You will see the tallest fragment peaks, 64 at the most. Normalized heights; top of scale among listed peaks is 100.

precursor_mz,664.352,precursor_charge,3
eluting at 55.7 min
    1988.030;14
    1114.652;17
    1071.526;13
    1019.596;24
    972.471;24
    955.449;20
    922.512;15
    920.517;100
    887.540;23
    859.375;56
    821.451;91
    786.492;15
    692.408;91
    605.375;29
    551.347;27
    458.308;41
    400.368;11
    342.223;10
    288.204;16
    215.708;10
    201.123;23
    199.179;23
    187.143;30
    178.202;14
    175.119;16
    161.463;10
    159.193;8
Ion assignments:
m/z 175.119: y1
m/z 288.204: y2
m/z 458.308: y4
m/z 605.375: y5
m/z 692.408: y6
m/z 821.451: y7
m/z 920.517: y8
m/z 1019.596: y9
m/z 859.375: b8
m/z 972.471: b9
m/z 1071.526: b10
m/z 1114.652: y10-H2O
m/z 955.449: b9-NH3
m/z 199.179: a2
Top hit: LLNDSNSDIVVESFGLLR (99%)
Theoretical neutral mass: 1990.0371 Da | Cleavages seen: 9 of 17 | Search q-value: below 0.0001 | Source protein: Synchronized import protein 1 (SYO1, Q07395) | Residues: 85-102 | Order taken from the database: L1-D8, G15-L16

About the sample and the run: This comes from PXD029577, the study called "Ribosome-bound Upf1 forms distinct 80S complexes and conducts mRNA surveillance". Sample origin: Saccharomyces cerevisiae. Experimental condition: method: Orbitrap Fusion Lumos, C-terminal FLAG tag dataset. Proteins were subjected to digestion with trypsin.